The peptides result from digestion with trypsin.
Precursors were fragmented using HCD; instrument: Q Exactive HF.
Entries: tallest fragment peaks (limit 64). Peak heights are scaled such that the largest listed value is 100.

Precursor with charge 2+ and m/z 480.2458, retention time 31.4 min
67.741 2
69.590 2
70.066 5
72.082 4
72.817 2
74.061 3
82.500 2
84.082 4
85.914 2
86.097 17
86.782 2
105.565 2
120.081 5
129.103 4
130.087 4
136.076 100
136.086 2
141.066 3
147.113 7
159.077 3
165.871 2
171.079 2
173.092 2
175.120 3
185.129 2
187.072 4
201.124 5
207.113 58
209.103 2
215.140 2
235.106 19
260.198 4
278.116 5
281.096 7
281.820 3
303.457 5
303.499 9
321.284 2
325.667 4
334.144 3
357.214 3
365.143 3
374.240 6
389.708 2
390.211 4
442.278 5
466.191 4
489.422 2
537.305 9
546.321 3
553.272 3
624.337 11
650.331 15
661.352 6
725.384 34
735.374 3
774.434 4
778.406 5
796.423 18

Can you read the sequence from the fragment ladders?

In neutral form, the 2+ precursor at m/z 480.2458 has a mass of 958.477 Da.

Starting from water plus a proton (19.018), the y series reads from the C-terminus:
y1 147.113: +128.095 = K
y2 260.198: +113.085 = L/I
y3 374.240: +114.042 = N
y4 537.305: +163.065 = Y
y5 624.337: +87.032 = S
y6 725.384: +101.047 = T
y7 796.423: +71.039 = A
Subtract the last y ion from the whole peptide (MH+): 163.06 = Y

We match the spectrum to YATSYNLK, calculated mass 958.476 Da. Telling L from I takes more than these masses.

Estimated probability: 99%
Annotated peaks:
m/z 74.06: imm(T)
m/z 84.08: imm(K-NH3)
m/z 86.10: imm(L/I)
m/z 129.10: y1-H2O
m/z 130.09: y1-NH3
m/z 136.08: imm(Y)
m/z 147.11: y1
m/z 173.09: internal AT
m/z 207.11: a2
m/z 235.11: b2
m/z 260.20: y2
m/z 278.12: internal YN
m/z 357.21: y3-NH3
m/z 365.14: internal SYN
m/z 374.24: y3
m/z 389.71: y7-H2O++
m/z 466.19: internal TSYN
m/z 537.31: y4
m/z 624.34: y5
m/z 725.38: y6
m/z 778.41: y7-H2O
m/z 796.42: y7